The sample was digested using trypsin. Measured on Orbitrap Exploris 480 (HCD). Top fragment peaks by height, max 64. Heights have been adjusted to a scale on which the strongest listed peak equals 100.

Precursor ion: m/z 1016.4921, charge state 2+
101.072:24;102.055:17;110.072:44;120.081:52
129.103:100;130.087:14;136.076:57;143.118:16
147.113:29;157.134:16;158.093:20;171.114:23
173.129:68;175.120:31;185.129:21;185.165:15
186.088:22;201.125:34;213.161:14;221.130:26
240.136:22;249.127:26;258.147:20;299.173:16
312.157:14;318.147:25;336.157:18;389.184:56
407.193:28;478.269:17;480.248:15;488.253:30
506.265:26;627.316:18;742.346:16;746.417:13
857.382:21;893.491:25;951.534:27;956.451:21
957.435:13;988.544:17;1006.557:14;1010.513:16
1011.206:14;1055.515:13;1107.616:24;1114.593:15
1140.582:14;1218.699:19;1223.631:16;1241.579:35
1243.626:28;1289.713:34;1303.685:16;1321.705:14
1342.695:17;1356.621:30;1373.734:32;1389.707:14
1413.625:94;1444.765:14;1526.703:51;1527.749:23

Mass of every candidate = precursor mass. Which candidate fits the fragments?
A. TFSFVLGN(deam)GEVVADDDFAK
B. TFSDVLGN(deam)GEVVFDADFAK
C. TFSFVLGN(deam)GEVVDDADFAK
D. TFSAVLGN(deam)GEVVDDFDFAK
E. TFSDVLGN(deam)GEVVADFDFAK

D, that is, TFSAVLGN(deam)GEVVDDFDFAK.

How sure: very high
Fragment annotation: 102.055 Imm-E | 120.081 Imm-F | 129.103 y1-H2O | 130.087 y1-NH3 | 143.118 internal AV-CO | 147.113 y1 | 171.114 internal AV | 185.165 internal VL-CO | 201.125 y2-NH3 | 213.161 internal VL | 221.130 a2 | 240.136 internal SAV-H2O | 249.127 b2 | 258.147 internal SAV | 318.147 b3-H2O | 336.157 b3 | 389.184 b4-H2O | 407.193 b4 | 478.269 a5 | 480.248 y4 | 488.253 b5-H2O | 506.265 b5 | 627.316 y5 | 742.346 y6 | 857.382 y7 | 956.451 y8 | 957.435 y18-NH3++ | 1055.515 y9 | 1241.579 y11 | 1356.621 y12 | 1413.625 y13 | 1526.703 y14